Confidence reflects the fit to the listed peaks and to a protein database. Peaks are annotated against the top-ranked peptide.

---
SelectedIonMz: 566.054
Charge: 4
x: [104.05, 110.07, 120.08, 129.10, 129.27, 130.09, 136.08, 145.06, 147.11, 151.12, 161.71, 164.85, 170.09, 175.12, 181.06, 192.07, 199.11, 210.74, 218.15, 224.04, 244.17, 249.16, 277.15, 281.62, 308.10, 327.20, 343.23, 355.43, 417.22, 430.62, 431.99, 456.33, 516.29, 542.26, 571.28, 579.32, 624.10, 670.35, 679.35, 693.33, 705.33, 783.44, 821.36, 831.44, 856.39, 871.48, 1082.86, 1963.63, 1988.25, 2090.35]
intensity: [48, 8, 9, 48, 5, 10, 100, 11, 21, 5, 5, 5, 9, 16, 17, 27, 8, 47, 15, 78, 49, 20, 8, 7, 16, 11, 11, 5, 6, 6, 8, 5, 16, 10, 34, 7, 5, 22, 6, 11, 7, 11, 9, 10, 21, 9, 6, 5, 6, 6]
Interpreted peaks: 147.11 -> y1 +K; 218.15 -> y2 +A; 831.44 -> y7; 579.32 -> y10^2+ +PTK; 571.28 -> b6; 670.35 -> b7 +V; 783.44 -> b8 +L; 129.10 -> y1-H2O; 130.09 -> y1-NH3; 327.20 -> internal PTK; 110.07 -> Imm-H; 120.08 -> Imm-F; 136.08 -> Imm-Y
Rank 1: KAAENGVLYGTPTKHEVTFAK
Match confidence: high
Mods: none; Chemical formula: C102H161N27O31; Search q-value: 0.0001; Source protein: Glutamate-1-semialdehyde 2,1-aminomutase 2 (gsaB, P71084); Taxon: Bacillus subtilis; Precursor neutral mass: 2260.187 Da; Order not shown by the fragments: K1-G6, Y9-T11, P12-K14, H15-F19

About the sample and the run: The sample comes from Bacillus subtilis subsp. subtilis str. 168. Recorded for this sample: strain: 168. For digestion, trypsin was used. Measurements were performed with Q Exactive as the instrument.